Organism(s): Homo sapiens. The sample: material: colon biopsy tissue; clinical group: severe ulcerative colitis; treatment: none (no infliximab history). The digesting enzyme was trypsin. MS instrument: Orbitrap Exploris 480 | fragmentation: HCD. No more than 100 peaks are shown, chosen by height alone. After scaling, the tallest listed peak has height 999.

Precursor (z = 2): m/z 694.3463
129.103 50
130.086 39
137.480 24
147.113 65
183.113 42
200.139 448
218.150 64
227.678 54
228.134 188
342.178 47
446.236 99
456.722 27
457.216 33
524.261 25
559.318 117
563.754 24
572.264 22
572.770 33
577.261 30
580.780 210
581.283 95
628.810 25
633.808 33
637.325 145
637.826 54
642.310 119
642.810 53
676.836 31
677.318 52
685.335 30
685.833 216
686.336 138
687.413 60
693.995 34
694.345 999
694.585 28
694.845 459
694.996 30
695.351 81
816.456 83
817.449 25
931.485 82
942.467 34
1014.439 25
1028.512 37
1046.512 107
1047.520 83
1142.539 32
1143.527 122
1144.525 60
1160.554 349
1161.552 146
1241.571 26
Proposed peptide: NLNDDEKLNNAK
Probability: 0.99
Could also be: none close
Modified residues: none; Formula: C56H94N18O23; Precursor error: +3.0 ppm; Cleavages seen: 10 of 11; Protein match: Plastin-2 (LCP1, P13796); Position in protein: 573-584; Species: Homo sapiens; Neutral mass: 1386.678 Da; Residues whose order the peaks leave open: none
Peak assignments: 147.113 (y(1) +K) | 218.150 (y(2) +A) | 446.236 (y(4) +NN) | 559.318 (y(5) +L) | 687.413 (y(6) +K) | 816.456 (y(7) +E) | 931.485 (y(8) +D) | 1046.512 (y(9) +D) | 1160.554 (y(10) +N) | 580.780 (y(10)^2) | 637.325 (y(11)^2 +L) | 228.134 (b(2) +NL) | 342.178 (b(3) +N) | 1241.571 (b(11)) | 129.103 (y(1)-H2O) | 130.086 (y(1)-NH3) | 1142.539 (y(10)-H2O) | 1143.527 (y(10)-NH3) | 572.264 (y(10)-NH3^2) | 628.810 (y(11)-NH3^2) | 577.261 (b(10)-NH3^2) | 200.139 (a(2)) | 685.335 (prec-H2O^2) | 685.833 (prec-NH3^2) | 694.345 (prec^2) | 581.283 (y(10)^2 M+1) | 637.826 (y(11)^2 M+1) | 686.336 (prec-NH3^2 M+1) | 694.845 (prec^2 M+1) | 695.351 (prec^2 M+2) | 1047.520 (y(9) M+1) | 1144.525 (y(10)-NH3 M+1) | 1161.552 (y(10) M+1)